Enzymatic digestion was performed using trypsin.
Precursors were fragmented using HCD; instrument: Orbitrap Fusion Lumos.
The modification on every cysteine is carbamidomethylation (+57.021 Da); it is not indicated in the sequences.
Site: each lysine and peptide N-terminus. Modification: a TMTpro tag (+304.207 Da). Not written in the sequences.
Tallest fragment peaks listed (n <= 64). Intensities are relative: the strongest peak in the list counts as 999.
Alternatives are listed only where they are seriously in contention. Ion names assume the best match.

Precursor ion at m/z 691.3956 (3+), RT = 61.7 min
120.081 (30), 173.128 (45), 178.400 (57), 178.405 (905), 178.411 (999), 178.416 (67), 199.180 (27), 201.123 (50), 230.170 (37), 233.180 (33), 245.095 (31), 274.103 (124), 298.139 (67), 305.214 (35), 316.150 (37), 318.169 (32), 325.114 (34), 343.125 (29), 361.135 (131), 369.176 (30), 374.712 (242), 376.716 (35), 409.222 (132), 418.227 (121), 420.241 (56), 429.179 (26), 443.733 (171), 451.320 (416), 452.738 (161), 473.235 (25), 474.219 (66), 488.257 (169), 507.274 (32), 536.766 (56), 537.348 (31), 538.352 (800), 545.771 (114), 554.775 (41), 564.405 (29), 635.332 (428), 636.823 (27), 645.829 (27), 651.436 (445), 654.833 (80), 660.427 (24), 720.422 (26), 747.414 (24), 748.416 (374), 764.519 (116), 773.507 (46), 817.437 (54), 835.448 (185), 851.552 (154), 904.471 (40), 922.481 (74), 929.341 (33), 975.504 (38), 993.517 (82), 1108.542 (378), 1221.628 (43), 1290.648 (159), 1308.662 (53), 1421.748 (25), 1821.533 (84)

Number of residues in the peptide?
Residues: 14.

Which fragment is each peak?
451.32 (y1 +K); 538.35 (y2 +S); 651.44 (y3 +I); 764.52 (y4 +L); 851.55 (y5 +S); 420.24 (b1 +D); 507.27 (b2 +S); 635.33 (b3 +Q); 748.42 (b4 +L); 835.45 (b5 +S); 922.48 (b6 +S); 993.52 (b7 +A); 1108.54 (b8 +D); 1221.63 (b9 +L); 1308.66 (b10 +S); 1421.75 (b11 +L); 817.44 (b5-H2O); 904.47 (b6-H2O); 975.50 (b7-H2O); 1290.65 (b10-H2O); 720.42 (a4); 173.13 (int. LS-CO); 201.12 (int. LS); 274.10 (int. SAD); 298.14 (int. DLS-H2O); 316.15 (int. DLS); 361.14 (int. SSAD); 305.21 (tag ion)

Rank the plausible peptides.
#1 DSQLSSADLSLISK (99%)

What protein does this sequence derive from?
Protein phosphatase Slingshot homolog 2 (SSH2, Q76I76), residues 1178 to 1191.

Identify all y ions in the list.
y1, y2, y3, y4 and y5.

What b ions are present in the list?
b1, b2, b3, b4, b5, b6, b7, b8, b9, b10 and b11.